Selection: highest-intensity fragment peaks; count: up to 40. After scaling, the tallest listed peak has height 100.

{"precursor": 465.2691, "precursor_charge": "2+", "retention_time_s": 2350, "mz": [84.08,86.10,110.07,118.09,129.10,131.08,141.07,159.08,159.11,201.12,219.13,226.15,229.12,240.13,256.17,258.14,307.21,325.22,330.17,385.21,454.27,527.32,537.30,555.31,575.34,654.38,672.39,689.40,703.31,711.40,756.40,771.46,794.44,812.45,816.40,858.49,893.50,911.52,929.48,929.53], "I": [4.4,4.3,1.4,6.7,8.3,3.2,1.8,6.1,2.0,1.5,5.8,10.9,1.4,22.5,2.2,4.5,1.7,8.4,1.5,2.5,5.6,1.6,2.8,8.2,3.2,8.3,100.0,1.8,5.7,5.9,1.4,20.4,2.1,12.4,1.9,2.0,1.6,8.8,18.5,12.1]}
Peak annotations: K-NH3 immonium at 84.08 | y1+ at 118.09 | a2+ at 131.08 | b2-H2O+ at 141.07 | b2+ at 159.08 | y2-H2O+ at 201.12 | y2+ at 219.13 | int(PK) at 226.15 | int(VE) at 229.12 | b3-H2O+ at 240.13 | b3+ at 258.14 | int(VPK) at 325.22 | y3-H2O+ at 330.17 | int(PKVE) at 454.27 | int(PKVET) at 555.31 | y5+ at 575.34 | y6-H2O+ at 654.38 | y6+ at 672.39 | b7+ at 711.40 | y7+ at 771.46 | b8-H2O+ at 794.44 | b8+ at 812.45 | y8+ at 858.49 | precursor+ at 929.53
Potential peptides: {"ASVPKVETV": "99%"}
Mods: none
Monoisotopic mass: 928.5229 Da
Backbone bonds with an ion: 6 of 8
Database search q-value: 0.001
Organism: Homo sapiens
Measured neutral mass: 928.524 Da
Stretches of unproven order: K5-E7

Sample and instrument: Sample source (organism): Homo sapiens. Sample conditions: run type: fraction series; strain: SK-N-MC expressing HLA-A*02:01; material: cells; health: Ewing sarcoma; treatment: untreated; extract: HLA class I peptides (bb7.2 immunoprecipitation); fraction: 3. The peptides under study were measured in the absence of a protease digestion step. Instrument of acquisition: Orbitrap Fusion.